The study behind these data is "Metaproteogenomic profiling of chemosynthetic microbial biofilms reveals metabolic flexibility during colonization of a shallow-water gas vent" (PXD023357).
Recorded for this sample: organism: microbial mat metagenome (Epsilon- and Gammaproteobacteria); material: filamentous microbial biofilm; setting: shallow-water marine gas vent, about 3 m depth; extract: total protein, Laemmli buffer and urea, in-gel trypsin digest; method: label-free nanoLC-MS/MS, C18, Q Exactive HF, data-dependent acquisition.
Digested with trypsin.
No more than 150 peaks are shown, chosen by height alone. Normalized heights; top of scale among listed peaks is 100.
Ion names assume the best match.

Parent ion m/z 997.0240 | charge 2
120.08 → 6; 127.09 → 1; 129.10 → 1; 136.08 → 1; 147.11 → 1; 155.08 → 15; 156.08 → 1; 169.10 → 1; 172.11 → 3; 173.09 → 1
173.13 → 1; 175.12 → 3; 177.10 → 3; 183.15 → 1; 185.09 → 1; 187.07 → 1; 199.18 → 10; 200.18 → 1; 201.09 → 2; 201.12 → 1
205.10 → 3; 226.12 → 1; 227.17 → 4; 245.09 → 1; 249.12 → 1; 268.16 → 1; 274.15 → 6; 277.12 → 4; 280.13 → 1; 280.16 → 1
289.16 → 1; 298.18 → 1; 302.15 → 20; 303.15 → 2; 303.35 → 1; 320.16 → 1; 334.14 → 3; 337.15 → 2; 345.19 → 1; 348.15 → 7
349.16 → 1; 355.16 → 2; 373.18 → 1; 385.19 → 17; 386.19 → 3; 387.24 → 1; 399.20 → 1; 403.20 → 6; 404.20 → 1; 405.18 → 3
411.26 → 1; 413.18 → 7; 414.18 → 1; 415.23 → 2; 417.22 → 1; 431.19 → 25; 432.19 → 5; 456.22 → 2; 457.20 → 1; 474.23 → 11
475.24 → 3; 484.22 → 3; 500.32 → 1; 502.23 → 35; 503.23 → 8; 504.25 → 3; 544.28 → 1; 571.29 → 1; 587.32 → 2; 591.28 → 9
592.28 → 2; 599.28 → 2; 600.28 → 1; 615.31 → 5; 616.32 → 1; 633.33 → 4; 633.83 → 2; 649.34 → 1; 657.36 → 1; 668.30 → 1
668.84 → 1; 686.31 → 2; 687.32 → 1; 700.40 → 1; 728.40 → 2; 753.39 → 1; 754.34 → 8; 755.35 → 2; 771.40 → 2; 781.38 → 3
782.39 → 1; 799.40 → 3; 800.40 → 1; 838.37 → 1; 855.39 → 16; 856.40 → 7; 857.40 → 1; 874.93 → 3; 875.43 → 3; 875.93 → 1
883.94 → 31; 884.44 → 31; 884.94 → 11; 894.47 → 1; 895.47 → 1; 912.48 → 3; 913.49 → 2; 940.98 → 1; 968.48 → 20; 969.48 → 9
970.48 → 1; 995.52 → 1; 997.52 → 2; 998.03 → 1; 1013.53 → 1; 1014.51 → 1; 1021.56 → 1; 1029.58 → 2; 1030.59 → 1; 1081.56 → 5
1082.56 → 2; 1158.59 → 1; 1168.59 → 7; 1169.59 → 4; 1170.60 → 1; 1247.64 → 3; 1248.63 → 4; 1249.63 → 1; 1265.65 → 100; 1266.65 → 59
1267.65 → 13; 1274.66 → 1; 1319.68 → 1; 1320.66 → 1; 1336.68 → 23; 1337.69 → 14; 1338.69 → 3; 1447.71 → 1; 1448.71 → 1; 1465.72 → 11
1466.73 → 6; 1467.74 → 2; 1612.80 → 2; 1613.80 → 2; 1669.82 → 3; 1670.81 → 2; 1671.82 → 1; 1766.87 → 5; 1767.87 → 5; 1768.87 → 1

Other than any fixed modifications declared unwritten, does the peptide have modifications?
No, none.

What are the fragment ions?
175.12 y1 +R, 289.16 y2 +N, 417.22 y3 +Q, 504.25 y4 +S, 591.28 y5 +S, 754.34 y6 +Y, 855.39 y7 +T, 968.48 y8 +L, 1081.56 y9 +I, 1168.59 y10 +S, 1265.65 y11 +P, 633.33 y11^2, 1336.68 y12 +A, 668.84 y12^2, 1465.72 y13 +E, 1612.80 y14 +F, 1669.82 y15 +G, 1766.87 y16 +P, 883.94 y16^2, 227.17 b2 +LI, 657.36 b6, 728.40 b7 +A, 912.48 b9 +PS, 838.37 y7-NH3, 1247.64 y11-H2O, 1248.63 y11-NH3, 1447.71 y13-H2O, 1448.71 y13-NH3, 874.93 y16-H2O^2, 875.43 y16-NH3^2, 894.47 b9-H2O, 199.18 a2, 700.40 a7, 127.09 int PG-CO, 155.08 int PG, 169.10 int AP, 173.09 int EA-CO, 173.13 int SI-CO, 177.10 int GF-CO, 185.09 int PS, 201.09 int EA, 201.12 int SI, 205.10 int GF, 249.12 int FE-CO, 268.16 int IPG, 277.12 int FE, 280.16 int PSI-H2O, 298.18 int PSI, 302.15 int PGF, 334.14 int GFE, 348.15 int FEA, 405.18 int GFEA, 411.26 int PSIL, 415.23 int IPGF, 431.19 int PGFE, 502.23 int PGFEA, 599.28 int PGFEAP, 120.08 imm F, 136.08 imm Y, 156.08 int PG+i, 200.18 a2+i, 303.15 int PGF+i, 349.16 int FEA+i, 432.19 int PGFE+i, 503.23 int PGFEA+i, 592.28 y5+i, 600.28 int PGFEAP+i, 633.83 y11^2+i, 755.35 y6+i, 856.40 y7+i, 857.40 y7+2i, 875.93 y16-NH3^2+i, 884.44 y16^2+i, 884.94 y16^2+2i, 895.47 b9-H2O+i, 913.49 b9+i, 969.48 y8+i, 970.48 y8+2i, 1082.56 y9+i, 1169.59 y10+i, 1170.60 y10+2i, 1249.63 y11-NH3+i, 1266.65 y11+i, 1267.65 y11+2i, 1337.69 y12+i, 1338.69 y12+2i, 1466.73 y13+i, 1467.74 y13+2i, 1613.80 y14+i, 1670.81 y15+i, 1671.82 y15+2i, 1767.87 y16+i, 1768.87 y16+2i

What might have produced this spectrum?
{"LIPGFEAPSILTYSSQNR": "confident, 99%"}

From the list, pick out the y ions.
y1, y2, y3, y4, y5, y6, y7, y8, y9, y10, y11, y12, y13, y14, y15 and y16.

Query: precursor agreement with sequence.
The computed m/z is 997.0231; the error is therefore +0.9 ppm.

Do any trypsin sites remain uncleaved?
No missed sites.

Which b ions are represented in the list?
b2, b6, b7 and b9.